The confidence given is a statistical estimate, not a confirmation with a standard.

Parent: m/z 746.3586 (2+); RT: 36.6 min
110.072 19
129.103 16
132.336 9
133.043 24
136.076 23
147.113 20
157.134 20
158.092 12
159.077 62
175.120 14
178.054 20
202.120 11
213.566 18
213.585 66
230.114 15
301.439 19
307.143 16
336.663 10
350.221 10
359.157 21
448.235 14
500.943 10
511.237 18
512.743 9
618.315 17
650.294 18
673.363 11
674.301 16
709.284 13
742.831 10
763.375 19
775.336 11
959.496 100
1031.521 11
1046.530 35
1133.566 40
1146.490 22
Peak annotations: imm(C(cam)) (133.043); y1-NH3 (158.092); b1 (159.077); y1 (175.120); a2 (202.120); b2 (230.114); b3 (359.157); y3 (448.235); y5 (650.294); y6 (763.375); y8 (959.496); y9 (1046.530); y10 (1133.566)
Possible peptides: {"[Carbamidomethyl]-TAESSPVLSDC[Carbamidomethyl]LR": "85%"}
Mods: carbamidomethylation on the N-terminus and carbamidomethylation on C11 | Formula: C60H102N18O24S | Precursor mass error: -0.6 ppm | Intensity explained: 48% | Cleavages seen: 9 of 12 | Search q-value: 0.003 | Order not fixed by the main ion series: P6-V7, S9-D10, C11-L12

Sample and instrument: The sample material stems from Danio rerio. Conditions of this sample: material: gastrointestinal tract. enzyme=trypsin. Spectra were acquired by HCD fragmentation; the instrument was Q Exactive HF.